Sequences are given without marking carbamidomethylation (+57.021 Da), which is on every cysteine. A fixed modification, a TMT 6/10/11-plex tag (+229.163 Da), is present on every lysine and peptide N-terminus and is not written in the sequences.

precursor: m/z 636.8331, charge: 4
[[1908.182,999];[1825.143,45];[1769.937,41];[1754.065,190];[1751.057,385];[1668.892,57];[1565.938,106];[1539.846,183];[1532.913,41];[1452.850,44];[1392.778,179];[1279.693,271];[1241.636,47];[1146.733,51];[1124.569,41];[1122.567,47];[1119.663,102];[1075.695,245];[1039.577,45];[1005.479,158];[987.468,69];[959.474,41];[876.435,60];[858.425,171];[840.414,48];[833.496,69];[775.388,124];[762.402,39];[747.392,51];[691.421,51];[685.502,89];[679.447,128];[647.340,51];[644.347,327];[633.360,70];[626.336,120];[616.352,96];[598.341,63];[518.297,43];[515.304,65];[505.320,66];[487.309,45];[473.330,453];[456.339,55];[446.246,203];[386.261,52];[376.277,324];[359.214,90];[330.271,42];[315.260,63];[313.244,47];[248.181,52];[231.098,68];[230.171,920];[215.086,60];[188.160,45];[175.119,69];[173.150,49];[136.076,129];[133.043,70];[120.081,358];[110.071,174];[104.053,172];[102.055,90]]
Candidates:
  ESPTMTEFLCKECPK (confidence 0.99)
PTMs: only the fixed ones | Formula: C102[13C]12H185N22[15N]3O33S3 | Bond coverage: 13 of 14 | Source protein: 1-acyl-sn-glycerol-3-phosphate acyltransferase epsilon (AGPAT5, Q9NUQ2) | Taxon: Homo sapiens
Annotated peaks: Imm-E (102.055), Imm-M (104.053), Imm-F (120.081), Imm-C(cam) (133.043), whole tag (230.171), internal TE (231.098), b1 (359.214), y1 (376.277), b2 (446.246), y2 (473.330), internal KE (487.309), a3 (515.304), internal CK (518.297), a4 (616.352), b4-H2O (626.336), y3 (633.360), b4 (644.347), internal CKE (647.340), a5 (747.392), y4 (762.402), b5 (775.388), b6-H2O (858.425), b6 (876.435), b7-H2O (987.468), b7 (1005.479), y5 (1119.663), y6 (1279.693), y7 (1392.778), y8 (1539.846), y9 (1668.892), y10 (1769.937)

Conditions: Sample source (organism): Homo sapiens. Protease used: trypsin. The experiment used Q Exactive HF-X as its mass spectrometer. The software merged each recognised isotope cluster into one peak at charge 1.